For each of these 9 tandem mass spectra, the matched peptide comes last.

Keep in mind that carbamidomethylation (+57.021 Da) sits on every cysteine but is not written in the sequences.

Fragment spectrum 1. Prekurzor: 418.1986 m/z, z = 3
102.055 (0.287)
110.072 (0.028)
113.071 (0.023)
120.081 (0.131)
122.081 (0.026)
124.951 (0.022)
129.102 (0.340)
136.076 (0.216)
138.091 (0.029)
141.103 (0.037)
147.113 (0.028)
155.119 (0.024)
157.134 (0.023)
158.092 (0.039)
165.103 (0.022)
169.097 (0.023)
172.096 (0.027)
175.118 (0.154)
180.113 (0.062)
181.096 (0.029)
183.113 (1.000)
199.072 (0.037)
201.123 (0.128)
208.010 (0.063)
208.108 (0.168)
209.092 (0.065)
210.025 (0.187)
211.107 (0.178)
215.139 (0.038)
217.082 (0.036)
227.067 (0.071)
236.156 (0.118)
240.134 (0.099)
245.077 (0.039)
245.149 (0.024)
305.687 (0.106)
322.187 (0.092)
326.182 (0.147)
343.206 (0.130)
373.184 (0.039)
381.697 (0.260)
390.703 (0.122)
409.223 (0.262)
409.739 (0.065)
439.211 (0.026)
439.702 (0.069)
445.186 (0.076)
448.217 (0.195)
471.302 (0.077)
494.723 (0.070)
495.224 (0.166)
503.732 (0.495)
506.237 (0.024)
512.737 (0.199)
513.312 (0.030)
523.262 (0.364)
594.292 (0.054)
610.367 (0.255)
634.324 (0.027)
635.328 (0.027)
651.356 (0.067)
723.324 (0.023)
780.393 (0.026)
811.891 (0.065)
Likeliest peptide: Q[+0.9840]VEDEKNSFR
Est. probability: 99%
Theoretical neutral mass: 1251.5731 Da | Organism: Homo sapiens
Fragment ions: 102.055 = a1, 120.081 = imm. F, 158.092 = y1-NH3, 175.118 = y1, 201.123 = a2, 211.107 = b2-H2O, 217.082 = int. ED-CO, 227.067 = int. ED-H2O, 245.077 = int. ED, 322.187 = y2, 326.182 = y5^2, 381.697 = y6-H2O^2, 390.703 = y6^2, 409.223 = y3, 439.211 = y7-H2O^2, 439.702 = y7-NH3^2, 448.217 = y7^2, 503.732 = y8-H2O^2, 506.237 = y4-NH3, 512.737 = y8^2, 523.262 = y4, 634.324 = y5-NH3, 651.356 = y5, 780.393 = y6

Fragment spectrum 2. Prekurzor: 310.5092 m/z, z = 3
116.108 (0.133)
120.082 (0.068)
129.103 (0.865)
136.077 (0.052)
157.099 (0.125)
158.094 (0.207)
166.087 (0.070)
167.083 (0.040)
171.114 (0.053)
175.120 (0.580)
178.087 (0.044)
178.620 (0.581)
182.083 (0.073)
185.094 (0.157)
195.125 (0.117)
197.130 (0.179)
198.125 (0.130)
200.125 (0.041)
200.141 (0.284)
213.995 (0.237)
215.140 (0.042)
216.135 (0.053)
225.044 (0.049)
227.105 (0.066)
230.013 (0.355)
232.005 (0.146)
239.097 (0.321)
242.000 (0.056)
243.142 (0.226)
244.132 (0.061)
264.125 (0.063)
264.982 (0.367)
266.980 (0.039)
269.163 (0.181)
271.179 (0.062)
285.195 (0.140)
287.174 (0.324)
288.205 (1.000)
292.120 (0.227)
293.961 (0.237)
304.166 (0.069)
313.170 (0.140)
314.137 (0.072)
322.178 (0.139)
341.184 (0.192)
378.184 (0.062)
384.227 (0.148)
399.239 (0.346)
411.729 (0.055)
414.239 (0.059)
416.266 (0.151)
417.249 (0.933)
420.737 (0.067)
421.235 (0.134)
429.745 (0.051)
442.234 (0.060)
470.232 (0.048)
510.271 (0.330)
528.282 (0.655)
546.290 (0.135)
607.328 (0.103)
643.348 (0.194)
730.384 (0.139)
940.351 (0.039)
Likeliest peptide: AKSPEQ[+0.9840]LR
Est. probability: 98%
Theoretical neutral mass: 928.4978 Da | Organism: Homo sapiens
Fragment ions: 157.099 = int. SP-CO, 158.094 = y1-NH3, 167.083 = int. SP-H2O, 175.120 = y1, 185.094 = int. SP, 198.125 = int. KS-H2O, 200.141 = b2, 216.135 = int. KS, 227.105 = int. PE, 244.132 = y6^3, 269.163 = b3-H2O, 271.179 = y2-NH3, 287.174 = b3, 288.205 = y2, 313.170 = y5-H2O^2, 314.137 = int. SPE, 322.178 = y5^2, 384.227 = b4, 399.239 = y3-H2O, 417.249 = y3, 420.737 = y7-H2O^2, 429.745 = y7^2, 442.234 = int. KSPE, 528.282 = y4-H2O, 546.290 = y4, 643.348 = y5, 730.384 = y6

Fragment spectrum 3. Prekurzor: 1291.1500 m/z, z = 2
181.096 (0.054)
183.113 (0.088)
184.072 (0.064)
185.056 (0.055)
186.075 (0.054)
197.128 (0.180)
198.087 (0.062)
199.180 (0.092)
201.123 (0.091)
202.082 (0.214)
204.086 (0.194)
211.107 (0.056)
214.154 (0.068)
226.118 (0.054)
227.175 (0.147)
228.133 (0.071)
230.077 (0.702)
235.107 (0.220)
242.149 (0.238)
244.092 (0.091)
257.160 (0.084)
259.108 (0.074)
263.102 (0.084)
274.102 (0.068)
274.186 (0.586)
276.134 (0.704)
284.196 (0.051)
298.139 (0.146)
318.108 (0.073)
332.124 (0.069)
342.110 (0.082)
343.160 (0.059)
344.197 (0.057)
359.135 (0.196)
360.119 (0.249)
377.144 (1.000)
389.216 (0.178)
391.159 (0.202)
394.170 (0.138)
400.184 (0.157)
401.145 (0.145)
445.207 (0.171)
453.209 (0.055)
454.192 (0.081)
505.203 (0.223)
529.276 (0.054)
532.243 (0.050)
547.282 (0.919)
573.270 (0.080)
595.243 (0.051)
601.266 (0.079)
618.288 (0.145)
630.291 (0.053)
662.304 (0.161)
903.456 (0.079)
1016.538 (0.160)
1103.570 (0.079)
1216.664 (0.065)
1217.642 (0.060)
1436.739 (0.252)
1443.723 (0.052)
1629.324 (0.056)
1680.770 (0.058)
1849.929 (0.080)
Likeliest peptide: NDFQLIGIQDGYLSLLQDSGEVR as its M+1 isotope
Est. probability: 90%
Theoretical neutral mass: 2579.2867 Da | Organism: Homo sapiens
Fragment ions: 183.113 = int. LS-H2O, 199.180 = int. LI-CO, 201.123 = int. LS, 202.082 = a2, 214.154 = int. QL-CO, 227.175 = int. LI, 230.077 = b2, 235.107 = int. DF-CO, 242.149 = int. QL, 244.092 = int. QD, 257.160 = y2-NH3, 263.102 = int. DF, 274.102 = int. SGE, 274.186 = y2, 276.134 = int. FQ, 284.196 = int. LIG, 359.135 = b3-H2O, 360.119 = b3-NH3, 377.144 = b3, 389.216 = int. FQL, 391.159 = int. DFQ, 505.203 = b4, 529.276 = y5-H2O, 547.282 = y5, 601.266 = b5-NH3, 618.288 = b5, 662.304 = y6, 903.456 = y8, 1016.538 = y9, 1103.570 = y10, 1216.664 = y11, 1436.739 = y13, 1849.929 = y17

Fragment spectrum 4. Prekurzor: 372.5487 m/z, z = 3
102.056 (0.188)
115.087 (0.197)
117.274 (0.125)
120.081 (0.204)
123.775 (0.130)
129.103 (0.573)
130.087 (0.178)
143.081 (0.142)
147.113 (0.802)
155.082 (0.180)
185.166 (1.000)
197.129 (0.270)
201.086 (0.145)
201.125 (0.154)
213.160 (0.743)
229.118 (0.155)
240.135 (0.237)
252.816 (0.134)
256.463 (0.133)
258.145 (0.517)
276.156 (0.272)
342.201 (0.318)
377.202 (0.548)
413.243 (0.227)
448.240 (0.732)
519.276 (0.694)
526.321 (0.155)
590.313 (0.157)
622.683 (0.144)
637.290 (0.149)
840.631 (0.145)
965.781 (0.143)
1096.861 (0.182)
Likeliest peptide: LVEALAAATEK
Est. probability: 99%
Theoretical neutral mass: 1114.6234 Da | Organism: Homo sapiens
Fragment ions: 102.056 = imm. E, 115.087 = int. AA-CO, 129.103 = y1-H2O, 130.087 = y1-NH3, 143.081 = int. AA, 147.113 = y1, 185.166 = a2, 201.086 = int. EA, 201.125 = int. VE-CO, 213.160 = b2, 229.118 = int. VE, 258.145 = y2-H2O, 276.156 = y2, 342.201 = b3, 377.202 = y3, 413.243 = b4, 448.240 = y4, 519.276 = y5, 526.321 = b5, 590.313 = y6

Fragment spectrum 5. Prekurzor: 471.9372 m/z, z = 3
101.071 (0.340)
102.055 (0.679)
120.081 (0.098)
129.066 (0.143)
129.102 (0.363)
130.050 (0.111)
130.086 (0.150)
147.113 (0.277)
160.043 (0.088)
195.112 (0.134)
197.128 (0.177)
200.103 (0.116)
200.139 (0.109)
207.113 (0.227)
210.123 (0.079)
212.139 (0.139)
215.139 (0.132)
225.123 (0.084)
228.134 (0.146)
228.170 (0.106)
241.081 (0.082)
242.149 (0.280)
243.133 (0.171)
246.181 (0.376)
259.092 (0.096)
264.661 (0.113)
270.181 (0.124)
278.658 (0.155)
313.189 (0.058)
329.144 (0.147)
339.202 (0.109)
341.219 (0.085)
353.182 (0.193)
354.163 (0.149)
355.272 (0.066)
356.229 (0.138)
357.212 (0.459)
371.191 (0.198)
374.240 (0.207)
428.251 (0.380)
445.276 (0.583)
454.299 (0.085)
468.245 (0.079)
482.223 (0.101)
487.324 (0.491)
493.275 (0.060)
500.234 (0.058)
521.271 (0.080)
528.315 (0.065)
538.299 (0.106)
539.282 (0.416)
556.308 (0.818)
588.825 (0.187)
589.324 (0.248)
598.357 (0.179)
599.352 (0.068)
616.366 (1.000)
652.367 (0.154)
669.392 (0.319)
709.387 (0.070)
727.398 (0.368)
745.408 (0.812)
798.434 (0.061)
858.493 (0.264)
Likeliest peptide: KVEAQLQ[+0.9840]ELQVK
Est. probability: 99%
Theoretical neutral mass: 1412.7875 Da | Organism: Homo sapiens
Fragment ions: 101.071 = imm. Q, 102.055 = imm. E, 129.102 = y1-H2O, 130.086 = y1-NH3, 147.113 = y1, 200.103 = int. AQ, 200.139 = int. QV-CO, 215.139 = int. LQ[+0.9840]-CO, 228.134 = int. QV, 228.170 = b2, 241.081 = int. Q[+0.9840]E-H2O, 242.149 = int. QL, 243.133 = int. LQ[+0.9840], 246.181 = y2, 259.092 = int. Q[+0.9840]E, 278.658 = b5^2, 313.189 = int. AQL, 329.144 = int. EAQ, 339.202 = b3-H2O, 341.219 = int. LQV, 356.229 = y3-H2O, 357.212 = b3, 371.191 = int. QLQ[+0.9840], 374.240 = y3, 428.251 = b4, 487.324 = y4, 500.234 = int. QLQ[+0.9840]E, 528.315 = a5, 538.299 = b5-H2O, 539.282 = b5-NH3, 556.308 = b5, 598.357 = y5-H2O, 616.366 = y5, 652.367 = b6-NH3, 669.392 = b6, 727.398 = y6-H2O, 745.408 = y6, 798.434 = b7, 858.493 = y7

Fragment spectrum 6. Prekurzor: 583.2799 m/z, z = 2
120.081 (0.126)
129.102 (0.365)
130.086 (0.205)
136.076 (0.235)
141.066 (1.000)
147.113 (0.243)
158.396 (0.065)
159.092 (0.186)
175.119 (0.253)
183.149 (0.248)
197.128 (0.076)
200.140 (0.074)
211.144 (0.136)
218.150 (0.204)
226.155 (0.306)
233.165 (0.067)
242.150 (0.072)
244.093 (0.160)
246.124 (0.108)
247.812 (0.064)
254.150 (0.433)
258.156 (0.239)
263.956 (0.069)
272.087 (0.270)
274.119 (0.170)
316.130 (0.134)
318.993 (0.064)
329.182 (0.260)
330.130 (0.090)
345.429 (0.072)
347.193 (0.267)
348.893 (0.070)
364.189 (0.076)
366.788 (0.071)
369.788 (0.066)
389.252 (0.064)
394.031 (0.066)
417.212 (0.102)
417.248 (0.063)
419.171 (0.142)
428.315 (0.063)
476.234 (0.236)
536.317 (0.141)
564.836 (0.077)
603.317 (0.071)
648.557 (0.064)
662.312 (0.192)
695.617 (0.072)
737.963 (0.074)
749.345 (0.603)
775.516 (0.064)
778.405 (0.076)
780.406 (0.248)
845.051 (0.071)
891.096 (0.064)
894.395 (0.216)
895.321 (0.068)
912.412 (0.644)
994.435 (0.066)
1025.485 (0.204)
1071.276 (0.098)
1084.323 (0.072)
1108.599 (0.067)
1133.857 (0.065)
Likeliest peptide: [+43.0058]-PLYSWEEAK
Est. probability: 99%
Theoretical neutral mass: 1164.5451 Da
Fragment ions: 129.102 = y1-H2O, 130.086 = y1-NH3, 136.076 = imm. Y, 141.066 = b1, 147.113 = y1, 159.092 = imm. W, 200.140 = y2-H2O, 218.150 = y2, 226.155 = a2, 246.124 = int. SW-CO, 254.150 = b2, 274.119 = int. SW, 316.130 = int. WE, 329.182 = y3-H2O, 330.130 = int. EEA, 347.193 = y3, 364.189 = int. LYS, 417.212 = b3, 476.234 = y4, 662.312 = y5, 749.345 = y6, 894.395 = y7-H2O, 912.412 = y7, 1025.485 = y8

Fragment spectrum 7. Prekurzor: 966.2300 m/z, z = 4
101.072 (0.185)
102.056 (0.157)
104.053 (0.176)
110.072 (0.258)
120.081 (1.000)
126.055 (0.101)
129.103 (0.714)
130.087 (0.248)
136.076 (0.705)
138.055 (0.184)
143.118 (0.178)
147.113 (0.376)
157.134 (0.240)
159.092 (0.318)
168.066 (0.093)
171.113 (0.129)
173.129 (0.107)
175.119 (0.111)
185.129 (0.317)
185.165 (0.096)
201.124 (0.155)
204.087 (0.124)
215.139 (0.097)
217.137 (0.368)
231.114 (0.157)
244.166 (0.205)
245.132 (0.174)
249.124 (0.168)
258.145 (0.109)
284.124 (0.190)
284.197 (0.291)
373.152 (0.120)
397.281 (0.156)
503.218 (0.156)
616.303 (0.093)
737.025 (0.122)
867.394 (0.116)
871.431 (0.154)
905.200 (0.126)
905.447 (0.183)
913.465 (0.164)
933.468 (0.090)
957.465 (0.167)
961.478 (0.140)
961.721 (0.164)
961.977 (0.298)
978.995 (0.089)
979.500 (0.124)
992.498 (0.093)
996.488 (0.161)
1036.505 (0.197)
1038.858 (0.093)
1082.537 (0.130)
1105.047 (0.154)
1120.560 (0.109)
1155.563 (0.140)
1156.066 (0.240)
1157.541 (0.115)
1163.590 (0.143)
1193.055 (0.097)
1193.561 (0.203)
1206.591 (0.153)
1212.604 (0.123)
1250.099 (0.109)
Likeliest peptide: MLEEIMKYEASILTHDSSIRYLQEIYNSNNQK as its M+1 isotope
Est. probability: 90%
Theoretical neutral mass: 3859.8761 Da | Organism: Homo sapiens
Fragment ions: 101.072 = imm. Q, 102.056 = imm. E, 104.053 = imm. M, 110.072 = imm. H, 129.103 = y1-H2O, 130.087 = y1-NH3, 136.076 = imm. Y, 147.113 = y1, 217.137 = a2, 245.132 = b2, 258.145 = y2-NH3, 503.218 = b4, 616.303 = b5, 737.025 = y18^3, 867.394 = y7, 961.478 = parent-H2O^4, 961.721 = parent-NH3^4, 961.977 = parent-NH3^4 isotope, 978.995 = y16^2, 979.500 = y16^2 isotope, 1036.505 = y17^2, 1038.858 = y26^3, 1082.537 = y27^3, 1105.047 = y18^2, 1155.563 = y19^2, 1156.066 = y19^2 isotope

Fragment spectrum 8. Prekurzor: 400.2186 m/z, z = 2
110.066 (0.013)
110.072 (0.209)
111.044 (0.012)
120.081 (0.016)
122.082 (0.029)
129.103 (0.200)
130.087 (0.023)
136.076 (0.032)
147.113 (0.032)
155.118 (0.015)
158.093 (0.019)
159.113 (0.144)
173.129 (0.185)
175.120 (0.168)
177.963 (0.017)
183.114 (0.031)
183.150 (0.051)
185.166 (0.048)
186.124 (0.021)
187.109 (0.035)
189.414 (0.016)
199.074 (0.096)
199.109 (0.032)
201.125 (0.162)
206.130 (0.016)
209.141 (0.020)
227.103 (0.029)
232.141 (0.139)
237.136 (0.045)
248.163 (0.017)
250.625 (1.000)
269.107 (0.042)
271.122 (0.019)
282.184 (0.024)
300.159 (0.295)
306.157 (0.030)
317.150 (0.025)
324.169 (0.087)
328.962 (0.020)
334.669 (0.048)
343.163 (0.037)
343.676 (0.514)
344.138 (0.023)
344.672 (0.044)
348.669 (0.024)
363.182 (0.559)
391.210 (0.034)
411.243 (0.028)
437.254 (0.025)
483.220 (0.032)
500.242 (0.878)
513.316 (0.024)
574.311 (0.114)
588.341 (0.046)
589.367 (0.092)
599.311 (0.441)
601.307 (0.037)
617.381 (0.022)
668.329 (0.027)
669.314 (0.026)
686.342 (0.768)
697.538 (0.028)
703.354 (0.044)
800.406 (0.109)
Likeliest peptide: ISVHMGR
Est. probability: 99%
Theoretical neutral mass: 798.4170 Da | Organism: Homo sapiens
Fragment ions: 110.072 = imm. H, 158.093 = y1-NH3, 159.113 = int. SV-CO, 173.129 = a2, 175.120 = y1, 183.114 = b2-H2O, 187.109 = int. SV, 201.125 = b2, 209.141 = int. VH-CO, 232.141 = y2, 237.136 = int. VH, 250.625 = y4^2, 269.107 = int. HM, 282.184 = b3-H2O, 300.159 = y5^2, 306.157 = int. SVH-H2O, 324.169 = int. SVH, 334.669 = y6-H2O^2, 343.676 = y6^2, 363.182 = y3, 391.210 = parent-H2O^2, 437.254 = b4, 483.220 = y4-NH3, 500.242 = y4, 599.311 = y5, 668.329 = y6-H2O, 669.314 = y6-NH3, 686.342 = y6

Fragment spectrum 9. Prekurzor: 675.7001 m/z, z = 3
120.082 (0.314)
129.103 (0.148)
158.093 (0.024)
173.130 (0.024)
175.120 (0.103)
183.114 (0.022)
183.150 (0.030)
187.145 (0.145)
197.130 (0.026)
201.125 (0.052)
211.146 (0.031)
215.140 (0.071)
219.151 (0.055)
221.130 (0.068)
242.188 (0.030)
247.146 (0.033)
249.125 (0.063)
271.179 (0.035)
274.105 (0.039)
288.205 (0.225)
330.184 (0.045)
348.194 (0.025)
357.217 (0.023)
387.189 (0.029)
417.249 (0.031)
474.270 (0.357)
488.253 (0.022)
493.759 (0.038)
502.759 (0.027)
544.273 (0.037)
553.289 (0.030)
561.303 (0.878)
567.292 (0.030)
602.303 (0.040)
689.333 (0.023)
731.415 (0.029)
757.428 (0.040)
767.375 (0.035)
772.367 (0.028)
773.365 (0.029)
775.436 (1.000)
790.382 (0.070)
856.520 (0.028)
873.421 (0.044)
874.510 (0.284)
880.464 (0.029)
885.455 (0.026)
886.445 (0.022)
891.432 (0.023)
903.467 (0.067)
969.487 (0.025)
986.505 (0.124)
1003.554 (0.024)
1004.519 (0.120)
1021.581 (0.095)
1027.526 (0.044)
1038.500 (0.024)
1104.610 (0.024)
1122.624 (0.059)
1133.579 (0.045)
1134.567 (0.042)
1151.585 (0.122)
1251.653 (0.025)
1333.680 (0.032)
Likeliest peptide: IKN[+0.9840]MNSTLTFVTLSGELR
Est. probability: 90%
Competing matches: KIN[+0.9840]MNSTLTFVTLSGELR 5%
These differ by one swap of neighbours.
Theoretical neutral mass: 2024.0612 Da | Organism: Homo sapiens
Fragment ions for the leading candidate: 120.082 = imm. F, 158.093 = y1-NH3, 173.130 = int. VT-CO, 175.120 = y1, 183.114 = int. VT-H2O, 187.145 = int. TL-CO, 197.130 = int. TL-H2O, 201.125 = int. VT, 215.140 = int. TL, 219.151 = int. FV-CO, 221.130 = int. TF-CO, 242.188 = b2, 247.146 = int. FV, 249.125 = int. TF, 271.179 = y2-NH3, 274.105 = int. SGE, 288.205 = y2, 330.184 = int. TFV-H2O, 348.194 = int. TFV, 357.217 = b3, 387.189 = int. LSGE, 417.249 = y3, 474.270 = y4, 488.253 = b4, 493.759 = b9-H2O^2, 502.759 = b9^2, 544.273 = y5-NH3, 561.303 = y5, 567.292 = b10-H2O^2, 602.303 = b5, 689.333 = b6, 757.428 = y7-H2O, 772.367 = b7-H2O, 775.436 = y7, 790.382 = b7, 874.510 = y8, 885.455 = b8-H2O, 886.445 = b8-NH3, 903.467 = b8, 986.505 = b9-H2O, 1004.519 = b9, 1021.581 = y9, 1104.610 = y10-H2O, 1122.624 = y10, 1133.579 = b10-H2O, 1134.567 = b10-NH3, 1151.585 = b10, 1333.680 = b12-H2O

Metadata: The sample was prepared from Homo sapiens. Proteolysis was carried out with trypsin. Fragmentation: HCD.